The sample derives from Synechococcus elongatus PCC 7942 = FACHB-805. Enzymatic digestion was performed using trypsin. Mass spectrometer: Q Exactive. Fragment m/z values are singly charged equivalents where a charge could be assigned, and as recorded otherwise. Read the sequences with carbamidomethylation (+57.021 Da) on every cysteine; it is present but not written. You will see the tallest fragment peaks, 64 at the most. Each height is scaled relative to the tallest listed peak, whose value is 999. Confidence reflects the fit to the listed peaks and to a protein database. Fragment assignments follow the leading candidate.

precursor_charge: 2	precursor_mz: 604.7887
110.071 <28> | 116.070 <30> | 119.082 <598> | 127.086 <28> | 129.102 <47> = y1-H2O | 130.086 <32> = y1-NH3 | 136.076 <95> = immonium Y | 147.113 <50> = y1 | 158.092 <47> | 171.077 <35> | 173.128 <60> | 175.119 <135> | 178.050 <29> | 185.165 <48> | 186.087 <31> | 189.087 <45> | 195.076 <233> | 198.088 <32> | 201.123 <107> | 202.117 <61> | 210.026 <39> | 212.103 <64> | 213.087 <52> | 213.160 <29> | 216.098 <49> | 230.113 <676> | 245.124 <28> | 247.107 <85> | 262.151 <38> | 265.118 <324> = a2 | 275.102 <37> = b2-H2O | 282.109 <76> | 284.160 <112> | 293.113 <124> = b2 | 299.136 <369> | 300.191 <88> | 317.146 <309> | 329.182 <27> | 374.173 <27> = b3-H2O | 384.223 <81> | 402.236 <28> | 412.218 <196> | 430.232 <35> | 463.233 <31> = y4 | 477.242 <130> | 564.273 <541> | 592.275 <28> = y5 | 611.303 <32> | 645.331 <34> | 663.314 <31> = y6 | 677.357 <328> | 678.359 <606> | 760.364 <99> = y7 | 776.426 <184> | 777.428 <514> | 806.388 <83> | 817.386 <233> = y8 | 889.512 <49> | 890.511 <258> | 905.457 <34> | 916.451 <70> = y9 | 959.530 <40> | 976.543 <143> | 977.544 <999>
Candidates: {"EYVGPAEQGMK": 0.90}
Precursor error: +7.0 ppm | Protein match: Elongation factor G (fusA, Q31PV4) | Measured neutral mass: 1207.563 Da